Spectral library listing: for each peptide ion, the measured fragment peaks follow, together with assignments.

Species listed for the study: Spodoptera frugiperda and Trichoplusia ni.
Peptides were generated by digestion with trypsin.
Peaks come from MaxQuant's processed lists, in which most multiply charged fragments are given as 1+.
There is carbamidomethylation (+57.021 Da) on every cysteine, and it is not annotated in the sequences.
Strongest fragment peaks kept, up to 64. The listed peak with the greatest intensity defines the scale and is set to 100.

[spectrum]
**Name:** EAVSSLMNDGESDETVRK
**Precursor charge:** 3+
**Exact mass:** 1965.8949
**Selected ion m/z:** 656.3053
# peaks
110.072=16.7
129.102=12.5 (y1-H2O+)
130.086=10.4 (y1-NH3+)
136.076=12.1
136.087=7.1
143.118=5.5
147.076=5.2 (int SS-CO)
147.113=19.3 (y1+)
155.081=22.0
157.061=7.0 (int SS-H2O)
159.113=10.1 (int VS-CO)
166.061=13.0
169.134=9.5
173.092=45.1 (a2+)
173.128=18.6 (int SL-CO)
175.072=6.3 (int SS)
181.108=19.9
183.077=27.2 (b2-H2O+)
187.108=11.2 (int VS)
192.077=25.2
201.087=53.9 (b2+)
201.123=13.7 (int SL)
209.103=100.0
217.082=7.0 (int ES)
217.137=10.5
230.077=8.8 (int ND)
245.077=7.6 (int DE)
246.092=7.0 (int MN)
251.151=7.7
254.150=21.9
256.129=7.5
270.145=30.7 (int SSL-H2O)
282.145=22.6 (b3-H2O+)
288.155=15.9 (int SSL)
303.214=9.5 (y2+)
304.177=5.2
314.098=13.3 (int ESD-H2O)
322.187=50.3
332.109=7.2 (int ESD)
333.213=13.0
361.117=6.6 (int MND)
369.176=7.8 (b4-H2O+)
420.189=7.4
462.257=6.5
503.330=9.7 (y4+)
632.373=17.1 (y5+)
747.396=9.1 (y6+)
834.431=35.4 (y7+)
865.454=5.3
875.411=4.9
876.416=12.9
892.400=5.0
963.474=7.6 (y8+)
989.504=16.2
1020.495=46.5 (y9+)
1101.583=14.8
1103.601=5.0
1135.523=28.3 (y10+)
1232.541=13.1 (y11-NH3+)
1239.644=5.8
1249.565=46.0 (y11+)
1363.583=9.0 (y12-NH3+)
1380.605=40.8 (y12+)
1580.721=7.0 (y14+)
ID confidence: 0.99

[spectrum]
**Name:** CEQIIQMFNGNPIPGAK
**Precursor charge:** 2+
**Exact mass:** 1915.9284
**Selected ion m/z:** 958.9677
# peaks
110.072=34.1
120.081=39.5 (Imm-F)
129.102=31.0 (y1-H2O+)
130.086=11.6 (y1-NH3+)
132.077=8.0
133.043=14.0 (a1+)
136.076=18.0
147.113=24.9 (y1+)
152.070=8.2
155.082=8.9
171.113=9.2
174.055=10.9
175.119=21.1
183.149=18.4
185.129=15.6
187.144=37.0
197.128=8.4
199.071=9.3
201.123=8.3 (y2-NH3+)
203.103=97.3
211.144=17.4
212.103=87.3
215.139=30.2
216.098=34.4
226.119=11.7 (int PGA)
227.176=16.1
242.150=17.9
243.133=15.3
284.197=15.6
287.135=38.5
290.081=22.8 (b2+)
298.212=36.3
307.143=15.9
317.145=10.8
318.181=14.3
340.186=10.1
341.145=10.9
343.197=13.2
359.171=19.9
369.286=13.5
372.224=100.0 (y4+)
397.170=11.2
397.281=18.0
403.271=14.2
414.198=86.7
418.139=69.5 (b3+)
431.266=11.8
432.270=23.3
449.167=8.1
531.224=18.4 (b4+)
561.271=12.8
562.269=32.3
575.305=9.7
582.363=13.4 (y6+)
740.445=9.7
783.372=11.6
900.468=12.0
923.426=10.7
1014.535=8.2 (y10+)
1240.610=32.3
1273.621=10.3
1368.617=8.7
1387.678=8.7
1474.728=11.7
ID confidence: 0.99

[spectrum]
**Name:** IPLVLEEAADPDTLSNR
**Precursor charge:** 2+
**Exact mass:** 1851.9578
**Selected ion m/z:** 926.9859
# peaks
110.072=4.3
120.081=5.1
129.102=4.2
133.043=2.3
136.076=6.9
147.113=3.7
158.093=3.5 (y1-NH3+)
169.097=2.3
169.134=2.1
175.119=11.3 (y1+)
183.149=18.8 (a2+)
185.165=4.3 (int LV-CO)
186.087=2.3
199.108=3.9
201.123=2.1 (int LS)
211.144=50.7 (b2+)
213.160=3.9 (int LV)
215.139=2.8 (int TL)
227.103=10.5
235.144=5.0
243.134=3.0 (int LE)
263.139=10.2
272.071=3.5
288.203=4.0
289.161=2.4 (y2+)
306.218=2.4 (b3-H2O+)
308.107=3.7
309.091=2.6
310.212=39.7 (int PLV)
324.228=21.1 (b3+)
326.117=28.2
341.218=2.7
359.139=3.0
376.191=3.8 (y3+)
387.133=14.9
395.302=15.4 (a4+)
423.297=24.6 (b4+)
435.336=2.6
453.343=11.0
508.388=3.6 (a5+)
536.382=2.6 (b5+)
552.213=27.4
552.341=7.4 (int PLVLE)
590.326=28.1 (y5+)
665.300=2.9
681.380=4.1 (int PLVLEE)
752.420=2.6
784.397=2.3 (y7-H2O+)
785.380=4.1 (y7-NH3+)
802.405=100.0 (y7+)
898.528=2.7
917.429=6.3 (y8+)
971.495=2.3
988.466=10.9 (y9+)
1059.505=14.5 (y10+)
1100.532=2.9
1188.553=13.7 (y11+)
1299.605=3.9
1317.594=18.8 (y12+)
1398.689=13.2
1430.672=18.8 (y13+)
1432.694=2.4
1529.744=7.8 (y14+)
1642.839=5.1 (y15+)
ID confidence: 0.99